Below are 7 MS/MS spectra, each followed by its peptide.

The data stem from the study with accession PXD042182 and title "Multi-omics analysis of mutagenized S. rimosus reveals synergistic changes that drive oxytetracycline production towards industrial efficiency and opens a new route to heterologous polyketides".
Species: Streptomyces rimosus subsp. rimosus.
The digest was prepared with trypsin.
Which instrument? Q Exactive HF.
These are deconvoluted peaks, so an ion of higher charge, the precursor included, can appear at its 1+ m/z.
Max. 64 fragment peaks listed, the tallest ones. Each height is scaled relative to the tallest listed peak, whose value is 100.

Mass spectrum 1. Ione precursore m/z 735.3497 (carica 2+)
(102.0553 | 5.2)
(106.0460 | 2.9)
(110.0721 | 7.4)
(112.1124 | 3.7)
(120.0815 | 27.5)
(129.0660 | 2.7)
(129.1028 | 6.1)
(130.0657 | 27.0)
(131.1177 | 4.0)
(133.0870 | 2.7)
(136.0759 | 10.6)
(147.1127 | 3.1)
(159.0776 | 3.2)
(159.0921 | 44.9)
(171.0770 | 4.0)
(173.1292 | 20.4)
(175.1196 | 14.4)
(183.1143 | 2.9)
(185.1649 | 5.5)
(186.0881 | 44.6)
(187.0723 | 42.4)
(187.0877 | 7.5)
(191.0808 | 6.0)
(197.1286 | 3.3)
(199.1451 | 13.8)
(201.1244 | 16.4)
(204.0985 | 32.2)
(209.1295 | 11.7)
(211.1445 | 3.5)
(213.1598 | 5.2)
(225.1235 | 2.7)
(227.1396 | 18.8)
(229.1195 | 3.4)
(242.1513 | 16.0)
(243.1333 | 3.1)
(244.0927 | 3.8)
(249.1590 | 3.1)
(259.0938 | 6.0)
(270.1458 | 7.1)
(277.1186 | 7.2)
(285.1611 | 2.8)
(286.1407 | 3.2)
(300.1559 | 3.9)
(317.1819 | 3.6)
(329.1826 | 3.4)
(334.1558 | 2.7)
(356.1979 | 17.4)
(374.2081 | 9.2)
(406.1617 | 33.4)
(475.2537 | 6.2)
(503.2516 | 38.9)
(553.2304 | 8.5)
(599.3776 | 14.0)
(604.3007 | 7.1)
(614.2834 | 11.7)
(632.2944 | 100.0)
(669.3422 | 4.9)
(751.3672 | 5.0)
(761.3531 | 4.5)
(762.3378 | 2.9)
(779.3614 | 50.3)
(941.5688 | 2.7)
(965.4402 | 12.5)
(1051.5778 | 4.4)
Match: DNHDALLSWGWR
Chance of being right: 0.90
Also possible: none
Explained intensity: 16%
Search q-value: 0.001
Protein's organism: Streptomyces rimosus
Peak identities: 110.07 H immonium, 159.09 W immonium, 175.12 y1, 604.30 y4, 761.35 b7-H2O, 762.34 b7-NH3, 779.36 b7

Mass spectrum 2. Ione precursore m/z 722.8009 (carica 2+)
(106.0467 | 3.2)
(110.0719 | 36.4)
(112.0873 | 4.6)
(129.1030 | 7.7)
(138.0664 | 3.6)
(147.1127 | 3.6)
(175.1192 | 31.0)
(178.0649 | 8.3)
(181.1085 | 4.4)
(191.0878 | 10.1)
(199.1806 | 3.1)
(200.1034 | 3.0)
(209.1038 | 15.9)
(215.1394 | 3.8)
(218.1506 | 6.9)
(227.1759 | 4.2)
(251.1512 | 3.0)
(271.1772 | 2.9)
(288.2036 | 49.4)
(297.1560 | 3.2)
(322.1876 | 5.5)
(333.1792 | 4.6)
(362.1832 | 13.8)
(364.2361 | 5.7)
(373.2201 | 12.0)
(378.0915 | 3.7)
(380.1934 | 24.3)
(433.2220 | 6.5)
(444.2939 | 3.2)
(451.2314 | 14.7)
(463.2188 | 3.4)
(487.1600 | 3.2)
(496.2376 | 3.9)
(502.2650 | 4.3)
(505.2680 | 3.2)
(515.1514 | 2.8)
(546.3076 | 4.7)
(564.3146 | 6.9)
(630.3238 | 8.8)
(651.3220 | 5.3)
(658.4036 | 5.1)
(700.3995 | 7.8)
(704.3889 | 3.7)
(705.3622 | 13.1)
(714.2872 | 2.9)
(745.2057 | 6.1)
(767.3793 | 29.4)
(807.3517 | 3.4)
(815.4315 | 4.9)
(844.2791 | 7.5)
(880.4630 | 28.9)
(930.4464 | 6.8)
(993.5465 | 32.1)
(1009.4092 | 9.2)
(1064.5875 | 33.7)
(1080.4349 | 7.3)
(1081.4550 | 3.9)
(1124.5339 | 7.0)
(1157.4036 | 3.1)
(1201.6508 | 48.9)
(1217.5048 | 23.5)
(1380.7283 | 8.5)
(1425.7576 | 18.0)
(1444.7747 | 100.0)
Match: C[Carbamidomethyl]C[Carbamidomethyl]GHDDVPTDLR
Chance of being right: 0.99
Also possible: none
Explained intensity: 23%
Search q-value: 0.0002
Protein's organism: Streptomyces rimosus
Peak identities: 110.07 H immonium, 112.09 R-NH3 immonium, 175.12 y1, 271.18 y2-NH3, 288.20 y2, 378.09 b3, 515.15 b4, 700.40 y6, 714.29 precursor-NH3++, 745.21 b6, 815.43 y7, 844.28 b7, 930.45 y8, 1124.53 y10, 1157.40 b10

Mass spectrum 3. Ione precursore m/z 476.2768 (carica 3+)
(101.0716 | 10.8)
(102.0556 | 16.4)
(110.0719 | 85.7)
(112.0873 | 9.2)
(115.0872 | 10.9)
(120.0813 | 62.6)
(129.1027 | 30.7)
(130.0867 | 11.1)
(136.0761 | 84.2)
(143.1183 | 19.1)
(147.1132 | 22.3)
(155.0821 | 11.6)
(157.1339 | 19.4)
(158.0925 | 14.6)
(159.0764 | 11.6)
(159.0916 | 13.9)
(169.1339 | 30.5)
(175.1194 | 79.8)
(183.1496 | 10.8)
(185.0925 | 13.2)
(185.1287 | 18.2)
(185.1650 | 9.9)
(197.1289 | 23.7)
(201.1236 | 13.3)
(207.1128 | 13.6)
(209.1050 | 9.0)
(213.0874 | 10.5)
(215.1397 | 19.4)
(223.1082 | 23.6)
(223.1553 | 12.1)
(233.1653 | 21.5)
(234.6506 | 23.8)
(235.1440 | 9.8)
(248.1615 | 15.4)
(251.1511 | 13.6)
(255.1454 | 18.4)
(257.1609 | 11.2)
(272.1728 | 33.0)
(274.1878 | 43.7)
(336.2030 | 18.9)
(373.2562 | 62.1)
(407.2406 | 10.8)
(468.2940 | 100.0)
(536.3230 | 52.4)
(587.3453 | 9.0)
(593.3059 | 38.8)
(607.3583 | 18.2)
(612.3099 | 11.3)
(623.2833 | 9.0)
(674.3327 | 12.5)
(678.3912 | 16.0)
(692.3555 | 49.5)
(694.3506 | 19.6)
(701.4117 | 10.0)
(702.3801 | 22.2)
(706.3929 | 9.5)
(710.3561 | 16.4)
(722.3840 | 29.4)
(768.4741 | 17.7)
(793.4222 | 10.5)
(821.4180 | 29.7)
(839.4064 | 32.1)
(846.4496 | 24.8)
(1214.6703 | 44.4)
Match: VLVHDGAPGLPVPR
Chance of being right: 0.90
Also possible: none
Explained intensity: 28%
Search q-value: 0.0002
Protein's organism: Streptomyces rimosus
Peak identities: 110.07 H immonium, 112.09 R-NH3 immonium, 158.09 y1-NH3, 175.12 y1, 185.17 a2, 234.65 y4++, 255.15 y2-NH3, 272.17 y2, 468.29 y4, 846.45 b9, 1214.67 y12

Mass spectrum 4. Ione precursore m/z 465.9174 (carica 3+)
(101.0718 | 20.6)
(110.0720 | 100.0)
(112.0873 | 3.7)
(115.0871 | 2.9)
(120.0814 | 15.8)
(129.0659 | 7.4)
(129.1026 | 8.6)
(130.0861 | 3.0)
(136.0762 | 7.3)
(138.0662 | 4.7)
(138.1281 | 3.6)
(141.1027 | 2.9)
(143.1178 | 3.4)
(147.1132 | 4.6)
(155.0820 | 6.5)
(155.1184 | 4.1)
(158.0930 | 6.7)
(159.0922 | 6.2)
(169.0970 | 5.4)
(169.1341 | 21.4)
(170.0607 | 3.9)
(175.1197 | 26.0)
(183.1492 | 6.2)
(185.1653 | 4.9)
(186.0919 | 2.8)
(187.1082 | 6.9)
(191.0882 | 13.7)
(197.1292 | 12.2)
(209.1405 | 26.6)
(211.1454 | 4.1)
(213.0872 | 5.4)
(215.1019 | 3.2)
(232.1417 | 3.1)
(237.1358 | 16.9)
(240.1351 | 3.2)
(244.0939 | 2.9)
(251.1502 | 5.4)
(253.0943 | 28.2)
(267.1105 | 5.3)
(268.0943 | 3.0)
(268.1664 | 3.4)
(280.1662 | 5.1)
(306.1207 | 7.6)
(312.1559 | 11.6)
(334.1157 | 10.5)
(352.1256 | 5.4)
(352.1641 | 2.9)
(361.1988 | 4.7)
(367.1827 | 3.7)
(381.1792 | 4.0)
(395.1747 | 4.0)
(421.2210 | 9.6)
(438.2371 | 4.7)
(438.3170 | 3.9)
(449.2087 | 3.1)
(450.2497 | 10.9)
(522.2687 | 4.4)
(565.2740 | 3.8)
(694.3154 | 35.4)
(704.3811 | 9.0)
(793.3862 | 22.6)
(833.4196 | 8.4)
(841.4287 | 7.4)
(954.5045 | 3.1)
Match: GADVVLHLTEWR
Chance of being right: 0.99
Also possible: none
Explained intensity: 33%
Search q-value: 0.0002
Protein's organism: Streptomyces rimosus
Peak identities: 101.07 a2, 110.07 H immonium, 112.09 R-NH3 immonium, 129.07 b2, 158.09 y1-NH3, 159.09 W immonium, 175.12 y1, 244.09 b3, 361.20 y2, 421.22 y6++, 704.38 y5, 841.43 y6

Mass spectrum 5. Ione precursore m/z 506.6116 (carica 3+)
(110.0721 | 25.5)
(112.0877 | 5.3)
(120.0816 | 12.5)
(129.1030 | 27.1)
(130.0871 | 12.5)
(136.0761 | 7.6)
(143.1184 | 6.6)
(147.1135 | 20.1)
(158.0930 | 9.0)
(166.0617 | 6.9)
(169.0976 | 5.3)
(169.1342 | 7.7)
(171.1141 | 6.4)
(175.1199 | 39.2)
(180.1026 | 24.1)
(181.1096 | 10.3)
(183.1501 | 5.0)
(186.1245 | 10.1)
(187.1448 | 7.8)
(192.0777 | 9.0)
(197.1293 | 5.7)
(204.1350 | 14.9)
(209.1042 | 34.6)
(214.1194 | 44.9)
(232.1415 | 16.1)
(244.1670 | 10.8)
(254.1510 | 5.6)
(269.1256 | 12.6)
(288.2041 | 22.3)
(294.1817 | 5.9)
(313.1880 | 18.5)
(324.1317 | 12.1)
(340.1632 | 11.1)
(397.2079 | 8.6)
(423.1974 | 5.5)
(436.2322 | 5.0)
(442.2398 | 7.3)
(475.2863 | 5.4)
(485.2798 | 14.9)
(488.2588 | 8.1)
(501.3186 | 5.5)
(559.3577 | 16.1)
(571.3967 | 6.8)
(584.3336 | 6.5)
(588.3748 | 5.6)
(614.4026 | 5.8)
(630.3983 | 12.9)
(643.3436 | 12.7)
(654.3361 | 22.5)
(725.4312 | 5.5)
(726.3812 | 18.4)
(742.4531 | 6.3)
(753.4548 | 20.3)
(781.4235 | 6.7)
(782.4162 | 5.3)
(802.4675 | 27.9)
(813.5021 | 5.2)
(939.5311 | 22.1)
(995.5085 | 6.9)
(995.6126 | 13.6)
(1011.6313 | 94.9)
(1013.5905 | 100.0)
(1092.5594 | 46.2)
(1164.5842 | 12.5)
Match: VNVIPGNAVAHVDGR
Chance of being right: 0.99
Also possible: none
Explained intensity: 27%
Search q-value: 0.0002
Protein's organism: Streptomyces rimosus
Peak identities: 110.07 H immonium, 112.09 R-NH3 immonium, 158.09 y1-NH3, 175.12 y1, 186.12 a2, 214.12 b2, 232.14 y2, 269.13 int PGN, 313.19 b3, 340.16 int PGNA, 423.20 int AHVD, 654.34 y6, 995.51 y10, 1092.56 y11

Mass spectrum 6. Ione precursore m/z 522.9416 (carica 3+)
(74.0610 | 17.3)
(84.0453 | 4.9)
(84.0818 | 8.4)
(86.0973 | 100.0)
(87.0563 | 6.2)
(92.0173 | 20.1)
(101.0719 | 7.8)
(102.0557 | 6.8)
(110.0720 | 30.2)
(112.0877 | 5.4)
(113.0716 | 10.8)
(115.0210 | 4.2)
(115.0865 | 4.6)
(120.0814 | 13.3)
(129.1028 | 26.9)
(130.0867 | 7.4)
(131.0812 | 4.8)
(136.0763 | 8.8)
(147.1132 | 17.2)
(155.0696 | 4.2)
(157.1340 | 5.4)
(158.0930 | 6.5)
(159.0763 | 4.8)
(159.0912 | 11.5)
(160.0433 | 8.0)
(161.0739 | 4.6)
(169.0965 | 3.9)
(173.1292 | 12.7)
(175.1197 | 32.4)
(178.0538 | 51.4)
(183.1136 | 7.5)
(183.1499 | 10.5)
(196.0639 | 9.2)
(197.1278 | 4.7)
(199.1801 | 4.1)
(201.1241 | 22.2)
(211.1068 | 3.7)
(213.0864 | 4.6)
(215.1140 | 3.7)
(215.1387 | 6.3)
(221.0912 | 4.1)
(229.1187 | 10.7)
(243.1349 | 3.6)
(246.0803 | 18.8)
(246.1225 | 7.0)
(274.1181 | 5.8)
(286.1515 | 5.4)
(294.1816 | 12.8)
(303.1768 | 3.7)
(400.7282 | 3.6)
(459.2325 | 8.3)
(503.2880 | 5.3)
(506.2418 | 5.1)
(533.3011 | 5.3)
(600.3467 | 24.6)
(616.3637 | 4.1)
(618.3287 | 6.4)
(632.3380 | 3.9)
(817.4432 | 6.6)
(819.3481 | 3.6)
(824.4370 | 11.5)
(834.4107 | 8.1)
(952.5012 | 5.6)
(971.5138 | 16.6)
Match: LDSWLQSHPQTVR
Chance of being right: 0.90
Also possible: none
Explained intensity: 42%
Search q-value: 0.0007
Protein's organism: Streptomyces rimosus
Peak identities: 74.06 T immonium, 84.05 Q-NH3 immonium, 86.10 L/I immonium, 101.07 Q immonium, 110.07 H immonium, 112.09 R-NH3 immonium, 158.09 y1-NH3, 159.09 W immonium, 175.12 y1, 201.12 a2, 211.11 b2-H2O, 229.12 b2, 503.29 y4, 533.30 y9++, 600.35 y5, 824.44 y7, 952.50 y8

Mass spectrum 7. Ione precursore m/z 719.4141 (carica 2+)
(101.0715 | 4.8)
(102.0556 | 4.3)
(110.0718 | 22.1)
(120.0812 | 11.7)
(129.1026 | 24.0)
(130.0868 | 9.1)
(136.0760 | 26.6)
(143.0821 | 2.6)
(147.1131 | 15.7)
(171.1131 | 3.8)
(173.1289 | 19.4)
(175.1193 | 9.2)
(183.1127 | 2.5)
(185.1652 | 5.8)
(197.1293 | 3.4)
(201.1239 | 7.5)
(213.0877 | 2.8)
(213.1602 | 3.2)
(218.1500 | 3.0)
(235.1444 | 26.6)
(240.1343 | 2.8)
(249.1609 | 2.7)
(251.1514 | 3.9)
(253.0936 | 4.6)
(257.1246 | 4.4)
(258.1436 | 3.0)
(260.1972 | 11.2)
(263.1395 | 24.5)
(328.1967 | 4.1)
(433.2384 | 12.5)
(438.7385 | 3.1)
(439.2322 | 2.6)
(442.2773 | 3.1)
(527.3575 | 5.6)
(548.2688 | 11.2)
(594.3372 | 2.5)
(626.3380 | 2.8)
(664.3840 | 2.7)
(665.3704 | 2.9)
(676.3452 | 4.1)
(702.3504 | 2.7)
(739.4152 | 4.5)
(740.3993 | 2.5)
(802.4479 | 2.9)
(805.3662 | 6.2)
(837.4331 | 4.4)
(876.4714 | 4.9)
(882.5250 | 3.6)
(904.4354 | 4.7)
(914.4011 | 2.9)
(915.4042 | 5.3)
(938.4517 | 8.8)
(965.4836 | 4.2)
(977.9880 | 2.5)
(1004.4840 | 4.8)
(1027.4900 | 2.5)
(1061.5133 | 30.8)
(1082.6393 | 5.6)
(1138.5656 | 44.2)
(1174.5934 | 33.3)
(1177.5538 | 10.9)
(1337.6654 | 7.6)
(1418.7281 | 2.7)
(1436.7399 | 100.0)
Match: AAGGVTVFAHPLAVK
Chance of being right: 0.90
Also possible: none
Explained intensity: 17%
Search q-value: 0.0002
Protein's organism: Streptomyces rimosus
Peak identities: 110.07 H immonium, 120.08 F immonium, 129.10 y1-H2O, 130.09 y1-NH3, 143.08 b2, 147.11 y1, 257.12 b4, 439.23 b6-H2O, 527.36 y5, 882.53 y8, 1082.64 y10